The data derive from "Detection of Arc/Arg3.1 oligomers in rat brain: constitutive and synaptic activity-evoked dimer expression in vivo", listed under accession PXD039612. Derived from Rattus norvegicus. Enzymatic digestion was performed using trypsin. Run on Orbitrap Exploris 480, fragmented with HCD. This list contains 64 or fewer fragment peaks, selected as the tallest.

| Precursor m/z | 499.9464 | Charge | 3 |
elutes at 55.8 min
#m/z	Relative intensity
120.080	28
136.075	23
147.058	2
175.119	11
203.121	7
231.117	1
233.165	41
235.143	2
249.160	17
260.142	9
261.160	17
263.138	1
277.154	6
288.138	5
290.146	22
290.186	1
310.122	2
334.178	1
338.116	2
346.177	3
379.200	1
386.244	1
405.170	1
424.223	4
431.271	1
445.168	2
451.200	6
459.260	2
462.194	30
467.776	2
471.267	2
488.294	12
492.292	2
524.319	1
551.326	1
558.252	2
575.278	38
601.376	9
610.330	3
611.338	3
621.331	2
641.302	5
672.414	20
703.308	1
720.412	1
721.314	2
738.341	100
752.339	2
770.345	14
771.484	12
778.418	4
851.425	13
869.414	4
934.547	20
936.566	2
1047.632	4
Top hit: LYC(+71.04)IYVAIGQKR (confidence 90%)
Calculated monoisotopic mass: 1496.8174 Da | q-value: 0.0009 | Order not fixed by the main ion series: L1-Y2, Q10-K11
Assignments: y1 (175.12), y3 (431.27), y4 (488.29), y5 (601.38), y6 (672.41), y7 (771.48), y7^2 (386.24), y8 (934.55), y8^2 (467.78), y9 (1047.63), y9^2 (524.32), y10^2 (611.34), b2 (277.15), b3 (451.20), y4-NH3 (471.27), y8-NH3^2 (459.26), a2 (249.16), internal YVA (334.18), imm. Y (136.08)